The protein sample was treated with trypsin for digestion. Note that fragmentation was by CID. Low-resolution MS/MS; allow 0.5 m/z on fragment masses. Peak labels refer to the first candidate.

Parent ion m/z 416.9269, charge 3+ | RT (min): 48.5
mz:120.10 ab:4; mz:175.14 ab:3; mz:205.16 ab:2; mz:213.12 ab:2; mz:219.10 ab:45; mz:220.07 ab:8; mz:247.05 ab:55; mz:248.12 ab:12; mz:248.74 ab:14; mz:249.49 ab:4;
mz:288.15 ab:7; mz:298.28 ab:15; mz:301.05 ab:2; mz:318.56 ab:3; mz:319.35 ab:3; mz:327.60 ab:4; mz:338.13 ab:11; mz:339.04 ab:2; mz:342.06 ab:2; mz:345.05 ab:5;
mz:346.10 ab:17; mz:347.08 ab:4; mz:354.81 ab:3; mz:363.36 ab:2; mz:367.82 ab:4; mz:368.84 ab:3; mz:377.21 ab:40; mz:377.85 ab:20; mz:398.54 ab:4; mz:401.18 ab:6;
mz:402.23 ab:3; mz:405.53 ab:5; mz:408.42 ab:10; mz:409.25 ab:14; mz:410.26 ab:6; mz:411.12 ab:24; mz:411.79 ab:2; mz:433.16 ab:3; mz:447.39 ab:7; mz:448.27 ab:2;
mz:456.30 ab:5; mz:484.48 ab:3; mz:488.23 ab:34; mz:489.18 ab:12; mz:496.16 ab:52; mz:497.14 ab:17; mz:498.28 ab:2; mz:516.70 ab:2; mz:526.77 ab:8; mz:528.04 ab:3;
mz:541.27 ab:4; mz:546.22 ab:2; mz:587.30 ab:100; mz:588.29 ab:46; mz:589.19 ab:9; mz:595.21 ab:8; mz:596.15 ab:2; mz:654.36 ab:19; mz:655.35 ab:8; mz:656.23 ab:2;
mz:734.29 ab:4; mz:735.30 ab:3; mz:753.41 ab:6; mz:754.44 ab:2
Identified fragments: 496.16 [y_4], 377.21 [b_7²⁺], 411.12 [precursor-H2O³⁺], 654.36 [b_6], 346.10 [y_6-NH3²⁺ or y_6-H2O²⁺], 497.14 [y_4 isotope], 298.28 [y_5²⁺], 409.25 [y_3], 248.74 [y_4²⁺], 338.13 [y_2], 655.35 [b_6 isotope], 595.21 [y_5], 753.41 [b_7], 456.30 [b_9²⁺], 541.27 [b_5], 175.14 [y_1], 354.81 [y_6²⁺], 596.15 [y_5 isotope], 754.44 [b_7 isotope]
Top candidate: KLLVSLVSAYR
Reliability: 99%
Competing matches: none close
Modified residues: none
Monoisotopic mass: 1247.7602 Da
Bond coverage: 6 of 10
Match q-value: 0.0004
Observed mass: 1247.759 Da
Stretches of unproven order: K1-S5